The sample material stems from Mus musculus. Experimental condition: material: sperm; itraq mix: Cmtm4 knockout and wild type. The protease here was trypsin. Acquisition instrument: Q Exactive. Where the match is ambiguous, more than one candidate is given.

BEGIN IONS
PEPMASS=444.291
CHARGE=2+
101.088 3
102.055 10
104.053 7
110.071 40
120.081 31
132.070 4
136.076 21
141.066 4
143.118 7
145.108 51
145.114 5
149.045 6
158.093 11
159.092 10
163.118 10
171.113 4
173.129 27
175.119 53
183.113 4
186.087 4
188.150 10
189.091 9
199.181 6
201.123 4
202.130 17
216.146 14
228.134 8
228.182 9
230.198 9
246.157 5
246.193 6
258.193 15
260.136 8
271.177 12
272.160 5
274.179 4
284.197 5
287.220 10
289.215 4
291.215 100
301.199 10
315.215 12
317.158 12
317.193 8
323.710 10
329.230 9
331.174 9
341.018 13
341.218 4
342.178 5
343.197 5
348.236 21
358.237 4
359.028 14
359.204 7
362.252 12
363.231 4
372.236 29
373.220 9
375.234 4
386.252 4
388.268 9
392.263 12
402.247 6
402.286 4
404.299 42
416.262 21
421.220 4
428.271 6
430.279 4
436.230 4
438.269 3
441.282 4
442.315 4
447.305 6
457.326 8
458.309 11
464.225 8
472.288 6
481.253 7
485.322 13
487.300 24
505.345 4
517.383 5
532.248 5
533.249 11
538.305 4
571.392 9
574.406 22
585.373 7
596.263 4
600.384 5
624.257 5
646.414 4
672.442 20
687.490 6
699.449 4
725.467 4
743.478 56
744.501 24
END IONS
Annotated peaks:
y1 175.119
y4 458.309
y5 571.392
y6 672.442
b1 216.146
b2 317.193
b3 430.279
b4 487.300
b5 600.384
y1-NH3 158.093
y2-NH3 271.177
y4-NH3 441.282
a1 188.150
a3 402.286
cleaved tag 145.108
Possible peptides:
- [iTRAQ4plex]-ATIGLIR | 90%
Intensity explained: 20%
Bonds covered: 6 of 6
Neutral mass: 886.567 Da
Order not shown by the fragments: none